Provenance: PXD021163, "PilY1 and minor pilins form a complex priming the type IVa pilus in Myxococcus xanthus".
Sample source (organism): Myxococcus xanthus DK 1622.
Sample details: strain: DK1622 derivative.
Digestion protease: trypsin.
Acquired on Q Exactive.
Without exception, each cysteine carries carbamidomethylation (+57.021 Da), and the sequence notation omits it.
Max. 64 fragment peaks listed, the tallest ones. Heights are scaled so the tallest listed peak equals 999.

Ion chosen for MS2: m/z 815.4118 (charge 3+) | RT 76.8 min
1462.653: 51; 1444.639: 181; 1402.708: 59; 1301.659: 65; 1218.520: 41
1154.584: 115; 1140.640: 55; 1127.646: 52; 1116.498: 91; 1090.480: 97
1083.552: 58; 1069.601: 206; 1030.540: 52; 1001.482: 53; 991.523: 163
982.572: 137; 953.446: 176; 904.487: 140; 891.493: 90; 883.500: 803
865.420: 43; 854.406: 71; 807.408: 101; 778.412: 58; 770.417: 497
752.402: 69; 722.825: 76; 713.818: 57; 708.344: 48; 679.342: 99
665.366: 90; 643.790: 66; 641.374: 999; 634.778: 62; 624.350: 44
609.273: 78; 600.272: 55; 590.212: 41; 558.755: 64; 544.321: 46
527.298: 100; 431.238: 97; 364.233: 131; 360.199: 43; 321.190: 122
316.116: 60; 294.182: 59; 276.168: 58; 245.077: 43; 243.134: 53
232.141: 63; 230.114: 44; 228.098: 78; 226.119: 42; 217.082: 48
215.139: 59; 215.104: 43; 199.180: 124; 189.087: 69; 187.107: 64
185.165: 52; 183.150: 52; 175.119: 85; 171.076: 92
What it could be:
1. LIHYPDDFDTSASVIEPLAQGR	almost certain
PTMs: none; Monoisotopic mass: 2443.2020 Da; Precursor error: +4.7 ppm; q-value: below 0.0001; Organism: Myxococcus xanthus; Neutral mass: 2443.214 Da
Interpreted peaks: 171.076 -> TS-18 internal, 175.119 -> y1, 187.107 -> SV internal, 189.087 -> TS internal, 199.180 -> a2, 215.139 -> IE-28 internal, 217.082 -> DT internal, 232.141 -> y2, 243.134 -> IE internal, 321.190 -> y6^2, 360.199 -> y3, 364.233 -> b3, 431.238 -> y4, 527.298 -> b4, 544.321 -> y5, 558.755 -> b9^2, 590.212 -> PDDFD internal, 600.272 -> b10-18^2, 609.273 -> b10^2, 624.350 -> b5, 641.374 -> y6, 643.790 -> b11-18^2, 722.825 -> b13-18^2, 752.402 -> y7-18, 770.417 -> y7, 854.406 -> b7, 883.500 -> y8, 982.572 -> y9, 1001.482 -> b8, 1069.601 -> y10, 1116.498 -> b9, 1140.640 -> y11, 1444.639 -> b13-18, 1462.653 -> b13
Probably co-isolated: QTTFYSPDVISFAR (2+, m/z 816.41): 230.114 -> b2, 904.487 -> y8, 991.523 -> y9, 1154.584 -> y10, 1301.659 -> y11, 1402.708 -> y12